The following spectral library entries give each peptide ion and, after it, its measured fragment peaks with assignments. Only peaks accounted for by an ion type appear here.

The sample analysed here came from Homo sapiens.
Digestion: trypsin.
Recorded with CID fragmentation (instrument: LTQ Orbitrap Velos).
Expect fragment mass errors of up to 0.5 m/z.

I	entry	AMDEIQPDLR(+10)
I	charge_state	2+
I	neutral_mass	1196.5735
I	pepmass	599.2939
#m/e|rel. int.|Annotation
298.22|0.179|y2
318.24|0.043|b3
376.25|0.028|y6(2+)
413.35|0.034|y3
429.25|0.113|b4-H2O
447.14|0.149|b4
498.27|0.046|y8(2+)
510.26|1.000|y4
511.28|0.348|y4+i
542.18|0.090|b5-H2O
560.26|0.244|b5
561.19|0.102|b5+i
620.41|0.060|y5-H2O
621.35|0.115|y5-NH3
638.35|0.585|y5
660.33|0.052|a6
670.31|0.076|b6-H2O
688.29|0.285|b6
689.28|0.130|b6+i
751.45|0.225|y6
752.46|0.116|y6+i
880.48|0.057|y7
881.42|0.039|y7+i
900.29|0.033|b8
995.45|0.226|y8 or b9-H2O
END
Estimated probability: 99%

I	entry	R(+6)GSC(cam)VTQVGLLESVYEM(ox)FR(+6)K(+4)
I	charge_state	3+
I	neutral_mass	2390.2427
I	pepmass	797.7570
#m/e|rel. int.|Annotation
532.82|0.278|b10(2+)
654.33|0.279|b12(2+)
736.43|0.448|y5
894.41|0.629|b8
899.46|0.592|y6
900.45|0.399|y6+i
951.45|0.860|b9
952.40|0.526|b9+i
998.37|0.250|y7
1064.44|1.000|b10
1065.56|0.762|b10+i
1085.52|0.473|y8
1177.59|0.263|b11
1214.49|0.301|y9
1215.47|0.204|y9+i
END
Estimated probability: 99%

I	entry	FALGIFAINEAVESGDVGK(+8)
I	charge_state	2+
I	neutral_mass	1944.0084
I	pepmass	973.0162
#m/e|rel. int.|Annotation
389.25|0.106|b4
474.28|0.107|a5
483.32|0.079|y5
502.31|0.134|b5
570.24|0.233|y6
571.16|0.060|y6+i
604.35|0.080|y12-H2O(2+)
681.23|0.148|y7-H2O
692.43|0.068|a7
699.35|0.400|y7
700.28|0.113|y7+i
702.35|0.076|b7-H2O
720.39|0.196|b7
721.37|0.096|b7+i
798.35|0.271|y8
799.35|0.110|y8+i
815.30|0.079|b8-H2O
833.46|0.118|b8
869.35|0.364|y9
870.35|0.146|y9+i
998.40|0.164|y10
999.38|0.098|y10+i
1076.48|0.123|b10
1095.49|0.079|y11-NH3
1112.38|1.000|y11
1113.39|0.477|y11+i
1147.59|0.066|b11
1225.52|0.581|y12
1226.51|0.290|y12+i
1229.63|0.084|b12-NH3
1246.57|0.148|b12
1296.51|0.515|y13
1297.58|0.440|y13+i
1375.62|0.080|b13
1443.63|0.697|y14
1444.61|0.647|y14+i
1462.63|0.066|b14
1613.73|0.089|y16
1614.76|0.093|y16+i
1634.76|0.067|b16
1733.82|0.122|b17
1734.84|0.120|b17+i
END
Estimated probability: 99%